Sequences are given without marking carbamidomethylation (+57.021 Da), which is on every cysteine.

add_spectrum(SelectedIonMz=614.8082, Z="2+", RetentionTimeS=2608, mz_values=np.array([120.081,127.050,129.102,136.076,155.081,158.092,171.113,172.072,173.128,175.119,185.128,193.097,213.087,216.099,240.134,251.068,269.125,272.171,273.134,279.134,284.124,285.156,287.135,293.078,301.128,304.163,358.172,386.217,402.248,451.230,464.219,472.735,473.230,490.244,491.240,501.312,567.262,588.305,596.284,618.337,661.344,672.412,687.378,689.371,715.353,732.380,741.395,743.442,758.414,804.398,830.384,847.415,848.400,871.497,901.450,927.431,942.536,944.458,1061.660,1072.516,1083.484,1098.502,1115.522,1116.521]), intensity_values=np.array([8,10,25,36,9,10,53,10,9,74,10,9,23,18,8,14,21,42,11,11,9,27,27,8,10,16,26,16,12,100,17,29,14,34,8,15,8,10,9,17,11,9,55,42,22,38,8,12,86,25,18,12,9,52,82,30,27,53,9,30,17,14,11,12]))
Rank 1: IGNPDAK[Carbamyl]WER
Confidence: probable, 90%
PTMs: carbamylation on K7; Formula: C53H81N17O17; Theoretical neutral mass: 1227.5996 Da; Precursor error: +1.8 ppm; Bonds covered: 9 of 9; Protein: SusC/RagA family TonB-linked outer membrane protein (GCM10007049_15520, A0A918PVP0); Position in protein: 717-726; Residues whose order the peaks leave open: none
Identified fragments:
mz,ion
158.092,y1-NH3+
171.113,b2+
175.119,y1+
269.125,GNP internal
284.124,PDA internal
285.156,b3+
287.135,y2-NH3+
304.163,y2+
358.172,DAK[Carbamyl] internal
464.219,y7-NH3++
472.735,y7++
490.244,y3+
661.344,y4+
715.353,y5-NH3+
732.380,y5+
830.384,y6-NH3+
847.415,y6+
927.431,y7-NH3+
944.458,y7+
1098.502,y9-NH3+
1115.522,y9+
1116.521,y9+ iso1

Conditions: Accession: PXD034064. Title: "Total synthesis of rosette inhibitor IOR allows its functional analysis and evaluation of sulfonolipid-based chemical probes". Protease: trypsin.